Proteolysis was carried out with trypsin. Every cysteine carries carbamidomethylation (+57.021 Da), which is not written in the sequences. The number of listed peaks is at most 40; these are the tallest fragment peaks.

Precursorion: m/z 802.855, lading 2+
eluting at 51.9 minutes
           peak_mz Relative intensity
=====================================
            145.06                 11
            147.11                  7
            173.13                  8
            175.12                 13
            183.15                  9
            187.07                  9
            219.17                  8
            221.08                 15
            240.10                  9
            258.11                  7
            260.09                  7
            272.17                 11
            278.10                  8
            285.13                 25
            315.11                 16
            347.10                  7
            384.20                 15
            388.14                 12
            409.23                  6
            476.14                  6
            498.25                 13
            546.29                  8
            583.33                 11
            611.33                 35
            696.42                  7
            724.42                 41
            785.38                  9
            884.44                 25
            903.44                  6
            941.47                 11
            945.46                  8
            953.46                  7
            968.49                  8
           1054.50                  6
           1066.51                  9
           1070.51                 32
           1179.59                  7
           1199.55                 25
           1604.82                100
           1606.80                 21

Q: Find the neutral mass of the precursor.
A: With 1.00728 as the proton mass, (m/z − 1.00728) × 2 = 1603.695 Da.

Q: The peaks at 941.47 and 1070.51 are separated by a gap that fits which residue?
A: Gap: 129.04 | Match: glutamate (E) | Residue mass: 129.04

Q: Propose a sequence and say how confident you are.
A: FHVNLLCGEEQGSD
ID confidence: 0.99

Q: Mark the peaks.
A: {"internal-GS": 145.06, "internal-GE": 187.07, "y2": 221.08, "internal-EQ-H2O": 240.10, "internal-EQ": 258.11, "y3-H2O": 260.09, "y3": 278.10, "b2": 285.13, "internal-CGE": 347.10, "b3": 384.20, "y4-H2O": 388.14, "internal-CGEE": 476.14, "b4": 498.25, "a5": 583.33, "b5": 611.33, "a6": 696.42, "b6": 724.42, "b7": 884.44, "b8": 941.47, "b9": 1070.51, "b10": 1199.55}

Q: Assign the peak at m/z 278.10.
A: For m/z 278.10, the assignment is y3: the last 3 residues (GSD), charge 1+.

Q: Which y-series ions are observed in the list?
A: y2 and y3.

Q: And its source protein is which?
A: Galectin-7 (LGALS7, P47929), residues 33 to 46.

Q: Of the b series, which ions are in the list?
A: b2, b3, b4, b5, b6, b7, b8, b9 and b10.